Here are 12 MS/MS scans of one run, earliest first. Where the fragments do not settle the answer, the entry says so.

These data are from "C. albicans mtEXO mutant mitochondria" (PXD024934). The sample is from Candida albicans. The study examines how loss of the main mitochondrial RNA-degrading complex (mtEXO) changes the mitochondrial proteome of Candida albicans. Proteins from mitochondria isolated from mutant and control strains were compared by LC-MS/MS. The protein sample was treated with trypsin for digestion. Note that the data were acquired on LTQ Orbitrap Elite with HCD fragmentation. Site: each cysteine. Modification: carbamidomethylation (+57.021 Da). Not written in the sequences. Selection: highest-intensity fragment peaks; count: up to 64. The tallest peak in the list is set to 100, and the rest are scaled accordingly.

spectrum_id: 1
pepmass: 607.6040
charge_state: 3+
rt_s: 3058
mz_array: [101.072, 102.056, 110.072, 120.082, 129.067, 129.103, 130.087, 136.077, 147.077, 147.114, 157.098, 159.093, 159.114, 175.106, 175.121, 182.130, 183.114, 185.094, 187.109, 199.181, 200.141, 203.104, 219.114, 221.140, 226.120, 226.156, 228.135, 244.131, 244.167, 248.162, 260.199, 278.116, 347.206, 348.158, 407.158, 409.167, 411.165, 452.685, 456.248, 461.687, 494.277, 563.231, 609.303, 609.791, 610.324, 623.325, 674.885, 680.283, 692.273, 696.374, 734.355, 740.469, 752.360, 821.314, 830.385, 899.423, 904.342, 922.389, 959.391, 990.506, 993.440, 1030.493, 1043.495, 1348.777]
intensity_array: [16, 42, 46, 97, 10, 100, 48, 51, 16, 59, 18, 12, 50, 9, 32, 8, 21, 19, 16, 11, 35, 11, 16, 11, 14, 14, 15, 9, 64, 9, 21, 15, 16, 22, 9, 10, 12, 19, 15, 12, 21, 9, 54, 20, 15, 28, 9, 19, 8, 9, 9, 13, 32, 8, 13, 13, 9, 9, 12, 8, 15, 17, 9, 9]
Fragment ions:
y1: 175.121
y3: 347.206
y4: 494.277
y5: 623.325
y6: 752.360
y7: 899.423
b5: 563.231
b6: 692.273
b7: 821.314
b7^2+: 411.165
b8^2+: 461.687
y6-18: 734.355
b8-18: 904.342
b8-18^2+: 452.685
a2: 147.077
imm E: 102.056
imm H: 110.072
imm F: 120.082
Possible sequences:
* SSNHHEETFEEFTAR (prob. 99%)
From protein: Cytochrome c oxidase subunit 6, mitochondrial (COX6, A0A1D8PH08)
Neutral mass: 1819.790 Da

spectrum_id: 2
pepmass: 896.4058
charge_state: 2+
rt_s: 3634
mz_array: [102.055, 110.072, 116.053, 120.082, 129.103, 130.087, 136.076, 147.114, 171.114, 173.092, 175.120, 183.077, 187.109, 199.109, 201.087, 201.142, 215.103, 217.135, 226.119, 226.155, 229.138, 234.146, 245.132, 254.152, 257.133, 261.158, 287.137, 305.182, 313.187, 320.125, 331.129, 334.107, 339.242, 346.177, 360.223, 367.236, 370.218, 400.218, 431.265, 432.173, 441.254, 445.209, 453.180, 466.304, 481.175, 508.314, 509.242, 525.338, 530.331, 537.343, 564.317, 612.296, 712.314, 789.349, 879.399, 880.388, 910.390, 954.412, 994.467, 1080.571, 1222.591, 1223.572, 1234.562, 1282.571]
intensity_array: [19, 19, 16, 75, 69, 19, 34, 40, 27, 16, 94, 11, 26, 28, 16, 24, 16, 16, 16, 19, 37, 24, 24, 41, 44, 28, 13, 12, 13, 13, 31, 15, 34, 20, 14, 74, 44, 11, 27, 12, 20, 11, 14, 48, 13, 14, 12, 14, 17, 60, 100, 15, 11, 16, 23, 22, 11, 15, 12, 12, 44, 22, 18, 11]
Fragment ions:
y1: 147.114
y3: 305.182
y6: 712.314
y9: 954.412
y12: 1282.571
b2: 199.109
b3: 346.177
b4: 509.242
y1-18: 129.103
y1-17: 130.087
y2-17: 187.109
y8-18: 879.399
a2: 171.114
imm E: 102.055
imm F: 120.082
imm Y: 136.076
Possible sequences:
* TPFYAEQGGQEYDTGK as its M+1 isotope (prob. 70%)
* something unlisted (prob. 30%)
Neutral mass: 1790.797 Da (M+1 peak)

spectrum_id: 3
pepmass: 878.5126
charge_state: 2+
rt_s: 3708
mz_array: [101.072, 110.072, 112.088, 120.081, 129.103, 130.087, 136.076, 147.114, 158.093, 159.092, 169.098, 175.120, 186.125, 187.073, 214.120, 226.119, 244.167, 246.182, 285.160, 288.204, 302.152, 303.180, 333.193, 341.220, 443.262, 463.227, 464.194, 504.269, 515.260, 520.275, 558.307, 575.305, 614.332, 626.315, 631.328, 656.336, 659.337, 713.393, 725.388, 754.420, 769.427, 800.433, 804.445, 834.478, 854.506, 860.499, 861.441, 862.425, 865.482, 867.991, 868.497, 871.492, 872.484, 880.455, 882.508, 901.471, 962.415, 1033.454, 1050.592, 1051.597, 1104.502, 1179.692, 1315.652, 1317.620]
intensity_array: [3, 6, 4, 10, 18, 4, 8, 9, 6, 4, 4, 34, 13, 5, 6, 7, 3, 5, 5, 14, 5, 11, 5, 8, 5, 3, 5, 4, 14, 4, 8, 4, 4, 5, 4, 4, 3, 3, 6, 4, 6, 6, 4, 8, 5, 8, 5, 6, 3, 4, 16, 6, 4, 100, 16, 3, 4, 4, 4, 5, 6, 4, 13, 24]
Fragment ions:
y1: 147.114
y2: 246.182
y4: 504.269
y5: 575.305
y8: 871.492
b5: 656.336
b6: 769.427
b7: 882.508
b9: 1050.592
b13^2+: 754.420
y1-18: 129.103
y1-17: 130.087
y14-17^2+: 804.445
b7-17: 865.482
a1: 101.072
precursor-18^2+: 867.991
precursor-17^2+: 868.497
imm R-17: 112.088
b9 13C: 1051.597
Possible sequences:
* QRLEEILPAKAEEVK as its M+3 isotope (prob. 90%)
From protein: Citrate synthase (CIT1, A0A1D8PSH3)
Neutral mass: 1755.011 Da (M+3 peak)

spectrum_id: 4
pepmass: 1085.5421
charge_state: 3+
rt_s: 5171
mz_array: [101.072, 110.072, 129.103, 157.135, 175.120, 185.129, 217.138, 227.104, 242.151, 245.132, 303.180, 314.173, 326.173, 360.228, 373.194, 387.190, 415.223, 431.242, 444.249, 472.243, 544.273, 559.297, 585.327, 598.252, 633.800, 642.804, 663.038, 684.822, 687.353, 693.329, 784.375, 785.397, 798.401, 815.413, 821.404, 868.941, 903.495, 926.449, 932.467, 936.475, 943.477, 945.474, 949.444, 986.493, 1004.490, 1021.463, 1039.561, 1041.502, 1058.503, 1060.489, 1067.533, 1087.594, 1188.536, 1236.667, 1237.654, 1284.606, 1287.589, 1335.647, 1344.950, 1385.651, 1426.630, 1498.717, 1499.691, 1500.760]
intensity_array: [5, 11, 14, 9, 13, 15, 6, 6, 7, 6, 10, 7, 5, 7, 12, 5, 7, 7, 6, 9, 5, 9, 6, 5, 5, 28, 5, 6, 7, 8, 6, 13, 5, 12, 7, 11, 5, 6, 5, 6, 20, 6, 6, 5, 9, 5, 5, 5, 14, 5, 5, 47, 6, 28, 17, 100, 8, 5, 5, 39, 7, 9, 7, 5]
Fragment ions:
y1: 175.120
y2: 303.180
y3: 431.242
y4: 559.297
y5: 687.353
y6: 815.413
y7: 943.477
y8: 1058.503
y10: 1284.606
y10^2+: 642.804
y11: 1385.651
y11^2+: 693.329
b2: 185.129
b3: 314.173
b4: 415.223
b5: 472.243
b6: 585.327
b16^2+: 821.404
y7-17: 926.449
y10-18^2+: 633.800
b17-18^2+: 868.941
a2: 157.135
a5: 444.249
int. PE: 227.104
int. PLD: 326.173
int. TGID: 387.190
int. PEDQQ: 598.252
imm Q: 101.072
Possible sequences:
* IAETGIDETGKPLDSNLLTPEDQQQQQQR as its M+2 isotope (prob. 90%)
* IAETGIDETGKPLDSN[+0.9840]LLTPEDQQQQQQR as its M+1 isotope (prob. 5%)
The extra dalton could be deamidation or an isotope peak.
From protein: Protein FMP42 (CAALFM_CR04760CA, Q59MZ6)
Neutral mass: 3253.604 Da (M+2 peak)

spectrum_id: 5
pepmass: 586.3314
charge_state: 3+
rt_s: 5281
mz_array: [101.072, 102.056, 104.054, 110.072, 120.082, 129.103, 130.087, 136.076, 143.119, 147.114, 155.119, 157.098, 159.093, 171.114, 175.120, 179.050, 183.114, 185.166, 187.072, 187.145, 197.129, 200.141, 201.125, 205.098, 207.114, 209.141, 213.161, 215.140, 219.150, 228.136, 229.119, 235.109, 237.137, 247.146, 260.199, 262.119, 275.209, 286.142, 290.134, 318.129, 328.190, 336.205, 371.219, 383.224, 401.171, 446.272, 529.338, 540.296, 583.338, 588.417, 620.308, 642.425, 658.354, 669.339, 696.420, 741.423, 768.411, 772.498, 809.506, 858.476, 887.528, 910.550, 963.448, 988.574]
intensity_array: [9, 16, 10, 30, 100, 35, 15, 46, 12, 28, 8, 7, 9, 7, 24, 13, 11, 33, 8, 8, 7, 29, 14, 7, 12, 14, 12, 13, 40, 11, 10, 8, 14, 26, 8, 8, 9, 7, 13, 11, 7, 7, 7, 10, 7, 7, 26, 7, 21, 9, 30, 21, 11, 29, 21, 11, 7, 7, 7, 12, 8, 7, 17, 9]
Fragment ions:
y1: 147.114
y2: 275.209
y7: 772.498
y8: 887.528
y9: 988.574
b2: 237.137
b3: 336.205
b5: 540.296
b6: 669.339
b7: 768.411
y1-18: 129.103
y1-17: 130.087
a2: 209.141
int. GEV: 286.142
int. DIV: 328.190
int. DGLD: 401.171
imm E: 102.056
imm H: 110.072
imm F: 120.082
Possible sequences:
* HVVFGEVTDGLDIVKK as its M+1 isotope (prob. 99%)
From protein: Peptidyl-prolyl cis-trans isomerase (CYP1, P22011)
Neutral mass: 1755.972 Da (M+1 peak)

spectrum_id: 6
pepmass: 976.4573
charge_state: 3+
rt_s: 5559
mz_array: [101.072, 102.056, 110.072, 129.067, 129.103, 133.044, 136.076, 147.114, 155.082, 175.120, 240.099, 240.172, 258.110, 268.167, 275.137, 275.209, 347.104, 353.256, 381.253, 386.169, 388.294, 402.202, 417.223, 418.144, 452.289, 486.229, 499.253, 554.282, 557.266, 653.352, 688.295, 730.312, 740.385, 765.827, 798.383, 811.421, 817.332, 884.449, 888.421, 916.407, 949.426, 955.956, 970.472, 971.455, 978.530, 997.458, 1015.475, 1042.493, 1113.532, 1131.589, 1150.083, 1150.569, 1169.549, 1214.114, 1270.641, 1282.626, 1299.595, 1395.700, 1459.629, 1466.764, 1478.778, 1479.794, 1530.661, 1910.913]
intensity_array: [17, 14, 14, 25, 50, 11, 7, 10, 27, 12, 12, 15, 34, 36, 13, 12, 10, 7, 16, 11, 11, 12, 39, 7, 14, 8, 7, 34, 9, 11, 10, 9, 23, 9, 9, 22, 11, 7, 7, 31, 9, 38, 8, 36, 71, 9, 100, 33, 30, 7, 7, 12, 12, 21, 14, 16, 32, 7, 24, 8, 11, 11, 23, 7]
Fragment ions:
y1: 175.120
y4: 417.223
y5: 554.282
y6: 653.352
y7: 740.385
y8: 811.421
y9: 971.455
y9^2+: 486.229
y10: 1042.493
y11: 1113.532
y11^2+: 557.266
y13: 1299.595
y14: 1459.629
y14^2+: 730.312
y15: 1530.661
y15^2+: 765.827
y19: 1910.913
y19^2+: 955.956
b4: 402.202
b7: 688.295
b8: 817.332
b9: 916.407
b10: 1015.475
b12: 1169.549
b13: 1282.626
b15: 1466.764
b10-18: 997.458
int. GA-28: 101.072
int. GA: 129.067
int. PG: 155.082
int. GEA-18: 240.099
int. GEA: 258.110
int. PGL: 268.167
int. CGE: 347.104
int. PGLL: 381.253
int. ACGE: 418.144
int. PGLLA: 452.289
imm E: 102.056
imm H: 110.072
imm C(cam): 133.044
Possible sequences:
* KSADGNDEVVPGLLACGEAACASVHGANR as its M+2 isotope (prob. 90%)
From protein: Succinate dehydrogenase [ubiquinone] flavoprotein subunit, mitochondrial (SDH12, Q5A1E8)
Neutral mass: 2926.350 Da (M+2 peak)

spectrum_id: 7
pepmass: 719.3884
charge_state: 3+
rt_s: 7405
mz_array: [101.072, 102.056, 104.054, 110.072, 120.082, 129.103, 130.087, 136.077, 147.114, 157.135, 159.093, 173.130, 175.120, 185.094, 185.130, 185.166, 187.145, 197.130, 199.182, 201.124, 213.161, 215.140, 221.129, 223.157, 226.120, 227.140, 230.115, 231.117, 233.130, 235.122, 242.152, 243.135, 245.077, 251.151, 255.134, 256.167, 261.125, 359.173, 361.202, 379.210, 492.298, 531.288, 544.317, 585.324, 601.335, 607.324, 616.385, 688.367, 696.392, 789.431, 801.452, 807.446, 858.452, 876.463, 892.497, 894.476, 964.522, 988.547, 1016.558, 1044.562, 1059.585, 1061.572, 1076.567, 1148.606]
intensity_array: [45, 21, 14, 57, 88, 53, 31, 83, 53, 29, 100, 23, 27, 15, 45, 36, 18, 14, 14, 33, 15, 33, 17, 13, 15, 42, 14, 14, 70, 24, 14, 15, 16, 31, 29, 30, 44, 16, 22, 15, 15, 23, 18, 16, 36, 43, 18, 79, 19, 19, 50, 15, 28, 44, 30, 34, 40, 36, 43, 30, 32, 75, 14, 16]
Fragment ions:
y1: 147.114
y5: 544.317
y6: 601.335
y7: 688.367
y8: 801.452
y9: 964.522
y10: 1061.572
y10^2+: 531.288
y11: 1148.606
b2: 251.151
b3: 379.210
b4: 492.298
b5: 607.324
b7: 807.446
b8: 894.476
y1-18: 129.103
y1-17: 130.087
b3-18: 361.202
b7-18: 789.431
b8-18: 876.463
a2: 223.157
int. LS-28: 173.130
int. SP: 185.094
int. LS: 201.124
int. PY-28: 233.130
int. LQ: 242.152
int. PY: 261.125
imm Q: 101.072
imm H: 110.072
imm Y: 136.077
Possible sequences:
* HLQIDLSSLSPYISGPNSVK as its M+1 isotope (prob. 99%)
From protein: Homoaconitase, mitochondrial (LYS4, Q5A644)
Neutral mass: 2155.143 Da (M+1 peak)

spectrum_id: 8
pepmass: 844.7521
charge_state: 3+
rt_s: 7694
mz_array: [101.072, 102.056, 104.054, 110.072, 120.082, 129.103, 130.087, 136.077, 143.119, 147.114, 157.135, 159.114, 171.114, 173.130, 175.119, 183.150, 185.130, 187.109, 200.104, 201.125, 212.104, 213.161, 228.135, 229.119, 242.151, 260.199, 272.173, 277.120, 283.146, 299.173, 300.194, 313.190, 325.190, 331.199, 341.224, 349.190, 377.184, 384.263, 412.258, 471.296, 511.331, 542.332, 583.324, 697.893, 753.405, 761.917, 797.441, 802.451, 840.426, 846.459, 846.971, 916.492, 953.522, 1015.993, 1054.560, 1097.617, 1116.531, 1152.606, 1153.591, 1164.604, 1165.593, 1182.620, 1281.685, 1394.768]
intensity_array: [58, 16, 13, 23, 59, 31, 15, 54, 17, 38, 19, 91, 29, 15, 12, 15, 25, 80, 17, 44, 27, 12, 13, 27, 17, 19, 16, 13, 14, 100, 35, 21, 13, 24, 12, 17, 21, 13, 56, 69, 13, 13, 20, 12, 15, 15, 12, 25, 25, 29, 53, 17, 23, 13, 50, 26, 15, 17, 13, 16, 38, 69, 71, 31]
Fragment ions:
y1: 147.114
y2: 260.199
y4: 471.296
y5: 542.332
y7: 802.451
y8: 916.492
y17^2+: 1015.993
b2: 187.109
b3: 300.194
y1-18: 129.103
y1-17: 130.087
a2: 159.114
int. PNL: 325.190
imm E: 102.056
imm M: 104.054
imm H: 110.072
imm F: 120.082
imm Y: 136.077
Possible sequences:
* SVLAEFEEMNVEHVNPYAPNLK as its M+2 isotope (prob. 90%)
From protein: 1,3-beta-glucan synthase (GSC1, A0A1D8PCT0)
Neutral mass: 2531.234 Da (M+2 peak)

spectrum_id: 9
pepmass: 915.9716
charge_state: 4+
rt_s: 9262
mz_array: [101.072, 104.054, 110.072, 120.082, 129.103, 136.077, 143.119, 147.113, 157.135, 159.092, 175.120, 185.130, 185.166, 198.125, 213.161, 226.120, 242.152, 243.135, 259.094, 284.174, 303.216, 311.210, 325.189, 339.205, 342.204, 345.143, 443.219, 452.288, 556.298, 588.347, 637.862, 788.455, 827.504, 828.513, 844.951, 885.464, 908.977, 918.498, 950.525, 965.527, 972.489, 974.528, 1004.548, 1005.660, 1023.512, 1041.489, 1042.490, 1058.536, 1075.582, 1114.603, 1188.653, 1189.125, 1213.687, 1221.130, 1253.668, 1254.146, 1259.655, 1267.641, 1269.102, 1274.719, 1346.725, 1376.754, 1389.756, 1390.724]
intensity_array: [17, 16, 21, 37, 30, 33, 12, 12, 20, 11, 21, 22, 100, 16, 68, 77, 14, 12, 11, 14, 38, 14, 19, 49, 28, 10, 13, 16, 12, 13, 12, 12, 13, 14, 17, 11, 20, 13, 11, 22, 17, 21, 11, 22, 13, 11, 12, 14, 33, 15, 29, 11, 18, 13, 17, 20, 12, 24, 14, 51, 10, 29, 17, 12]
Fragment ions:
y1: 147.113
y2: 284.174
y9: 1005.660
y16^2+: 918.498
y18^2+: 1004.548
y20^2+: 1114.603
y22^2+: 1253.668
b2: 185.130
b4: 443.219
b5: 556.298
b11: 1041.489
y1-18: 129.103
a2: 157.135
int. LGA: 242.152
imm Q: 101.072
imm M: 104.054
imm H: 110.072
imm F: 120.082
imm Y: 136.077
b11 13C: 1042.490
Possible sequences:
* ALEELGAGDQGIMFGYATDETDEKLPLTILLAHK as its M+1 isotope (prob. 85%)
* something unlisted (prob. 15%)
From protein: S-adenosylmethionine synthase (SAM2, A0A1D8PF68)
Neutral mass: 3659.857 Da (M+1 peak)

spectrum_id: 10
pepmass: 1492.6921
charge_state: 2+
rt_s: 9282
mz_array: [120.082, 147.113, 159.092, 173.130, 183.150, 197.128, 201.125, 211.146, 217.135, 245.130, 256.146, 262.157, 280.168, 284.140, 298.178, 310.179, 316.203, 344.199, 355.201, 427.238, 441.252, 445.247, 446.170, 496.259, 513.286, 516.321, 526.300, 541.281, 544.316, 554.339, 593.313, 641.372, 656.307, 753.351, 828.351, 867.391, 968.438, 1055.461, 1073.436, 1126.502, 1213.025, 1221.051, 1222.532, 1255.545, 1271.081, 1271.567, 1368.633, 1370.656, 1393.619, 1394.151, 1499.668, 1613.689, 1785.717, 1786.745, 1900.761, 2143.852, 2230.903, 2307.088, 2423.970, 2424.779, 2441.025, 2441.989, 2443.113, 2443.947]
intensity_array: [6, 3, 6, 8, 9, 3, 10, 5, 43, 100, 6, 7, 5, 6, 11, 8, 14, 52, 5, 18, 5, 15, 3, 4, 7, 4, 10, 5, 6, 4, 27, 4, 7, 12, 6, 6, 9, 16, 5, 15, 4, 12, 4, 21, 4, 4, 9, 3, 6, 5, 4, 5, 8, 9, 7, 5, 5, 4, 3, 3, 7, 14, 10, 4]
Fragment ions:
y1: 147.113
y2: 310.179
y3: 496.259
y4: 593.313
y5: 753.351
y6: 867.391
y7: 968.438
y8: 1055.461
y9: 1126.502
y10: 1255.545
y11: 1368.633
y12: 1499.668
y15: 1786.745
y16: 1900.761
y18: 2143.852
y19: 2230.903
y21: 2441.025
y21^2+: 1221.051
b2: 201.125
b3: 298.178
b4: 445.247
b5: 544.316
b6: 641.372
b13: 1370.656
b3-18: 280.168
b4-18: 427.238
b5-18: 526.300
a2: 173.130
a5: 516.321
int. PI-28: 183.150
int. VP: 197.128
int. PI: 211.146
int. PF-28: 217.135
int. PF: 245.130
int. PW-28: 256.146
int. PW: 284.140
int. VPF: 344.199
int. PISG: 355.201
int. PFVP: 441.252
int. PISGW: 541.281
int. PFVPI: 554.339
imm F: 120.082
imm W: 159.092
Possible sequences:
* TVPFVPISGWNGDN[+0.9840]MIEASTNCPWYK (prob. 85%)
* TVPFVPISGWN[+0.9840]GDNMIEASTNCPWYK (prob. 10%)
The fragments leave the site open.
From protein: Elongation factor 1-alpha (FOB64_005402, A0A8H6BWS8)
Neutral mass: 2983.370 Da

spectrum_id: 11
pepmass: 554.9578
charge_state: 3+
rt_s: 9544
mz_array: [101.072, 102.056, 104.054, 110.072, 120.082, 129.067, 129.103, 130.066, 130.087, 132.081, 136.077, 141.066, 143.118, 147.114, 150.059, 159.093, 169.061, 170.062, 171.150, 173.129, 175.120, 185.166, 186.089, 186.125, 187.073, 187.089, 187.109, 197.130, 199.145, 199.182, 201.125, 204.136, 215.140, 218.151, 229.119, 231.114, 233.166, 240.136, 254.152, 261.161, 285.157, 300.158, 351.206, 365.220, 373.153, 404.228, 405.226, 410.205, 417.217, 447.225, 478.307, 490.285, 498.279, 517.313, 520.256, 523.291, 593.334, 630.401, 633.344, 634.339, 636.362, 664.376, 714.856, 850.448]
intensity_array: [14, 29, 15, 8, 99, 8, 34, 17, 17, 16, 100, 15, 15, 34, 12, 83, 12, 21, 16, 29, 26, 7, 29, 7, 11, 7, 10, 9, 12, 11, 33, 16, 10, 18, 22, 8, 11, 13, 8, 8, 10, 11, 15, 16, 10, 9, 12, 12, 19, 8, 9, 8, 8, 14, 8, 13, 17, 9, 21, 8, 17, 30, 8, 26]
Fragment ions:
y1: 147.114
y2: 218.151
y3: 365.220
y4: 478.307
y5: 593.334
y6: 664.376
y7: 850.448
b2: 186.089
b3: 285.157
y1-18: 129.103
y1-17: 130.087
y2-17: 201.125
y7-17^2+: 417.217
b2-17: 169.061
int. EGI: 300.158
int. WAD: 373.153
int. ADLF: 447.225
imm E: 102.056
imm F: 120.082
imm W: 159.093
Possible sequences:
* ANVEVEGIWADLFAK as its M+1 isotope (prob. 99%)
From protein: Large ribosomal subunit protein P1A (RPP1A, Q9HFQ7)
Neutral mass: 1661.852 Da (M+1 peak)

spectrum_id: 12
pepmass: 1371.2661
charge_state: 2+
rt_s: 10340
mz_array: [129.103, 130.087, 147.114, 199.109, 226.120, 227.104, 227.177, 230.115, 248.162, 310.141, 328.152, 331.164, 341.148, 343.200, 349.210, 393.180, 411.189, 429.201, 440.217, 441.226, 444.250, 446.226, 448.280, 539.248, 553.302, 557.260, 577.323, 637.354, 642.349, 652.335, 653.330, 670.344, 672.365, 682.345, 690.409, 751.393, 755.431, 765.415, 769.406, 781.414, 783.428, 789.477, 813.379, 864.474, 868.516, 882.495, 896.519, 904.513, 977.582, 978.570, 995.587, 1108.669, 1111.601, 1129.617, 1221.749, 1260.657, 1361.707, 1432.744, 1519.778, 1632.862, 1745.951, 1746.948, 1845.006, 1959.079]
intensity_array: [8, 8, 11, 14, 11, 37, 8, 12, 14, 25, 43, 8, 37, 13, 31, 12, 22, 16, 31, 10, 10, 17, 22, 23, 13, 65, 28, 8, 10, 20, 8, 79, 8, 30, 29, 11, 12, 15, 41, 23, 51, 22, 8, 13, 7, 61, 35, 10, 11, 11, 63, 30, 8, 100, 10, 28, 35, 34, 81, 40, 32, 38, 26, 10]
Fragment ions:
y1: 147.114
y2: 248.162
y3: 349.210
y4: 448.280
y5: 577.323
y6: 690.409
y7: 789.477
y8: 904.513
y10: 1129.617
y11: 1260.657
y12: 1361.707
y13: 1432.744
y14: 1519.778
y15: 1632.862
y16: 1745.951
y17: 1845.006
b2: 227.177
b7: 783.428
b8: 896.519
b9: 995.587
b10: 1108.669
b11: 1221.749
y1-18: 129.103
y1-17: 130.087
y10-18: 1111.601
y14-18^2+: 751.393
y16-18^2+: 864.474
b6-18: 637.354
b7-18: 765.415
b9-18: 977.582
a7: 755.431
a8: 868.516
int. PE-28: 199.109
int. PQ: 226.120
int. PE: 227.104
int. TQ: 230.115
int. PET-18: 310.141
int. PET: 328.152
int. TTQ: 331.164
int. PQD: 341.148
int. TQI: 343.200
int. PETT: 429.201
int. PQDV: 440.217
int. TTQI: 444.250
int. PQDVL: 553.302
int. PETTQ: 557.260
int. PETTQI: 670.344
int. PQDVLE: 682.345
y16 13C: 1746.948
Possible sequences:
* LLPETTQIVLLSATMPQDVLEVTTK as its M+1 isotope (prob. 99%)
From protein: ATP-dependent RNA helicase eIF4A (TIF1, P87206)
Neutral mass: 2740.518 Da (M+1 peak)